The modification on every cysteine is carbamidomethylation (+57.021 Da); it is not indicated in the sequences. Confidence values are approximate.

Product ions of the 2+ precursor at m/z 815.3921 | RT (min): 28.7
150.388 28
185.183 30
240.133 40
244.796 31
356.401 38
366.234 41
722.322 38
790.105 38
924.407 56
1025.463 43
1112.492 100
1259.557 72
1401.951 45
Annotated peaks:
240.13 → b2-H2O
722.32 → y6
924.41 → y8
1025.46 → y9
1112.49 → y10
1259.56 → y11
Call: KELFSTTTSQCAEK - 90%
PTMs: only the fixed ones; Calculated monoisotopic mass: 1628.7716 Da; Matched intensity: 58%; Taxon: Homo sapiens; Residues whose order the peaks leave open: K1-L3, S9-K14

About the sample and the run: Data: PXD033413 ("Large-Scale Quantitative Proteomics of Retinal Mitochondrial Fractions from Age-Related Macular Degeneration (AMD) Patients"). This one is from Homo sapiens. Sample conditions: material: retinal pigment epithelium, organelle-enriched fraction; clinical group: no AMD (Minnesota Grading System stage 1). The peptides result from digestion with trypsin. The mass spectrometer was Orbitrap Fusion Lumos.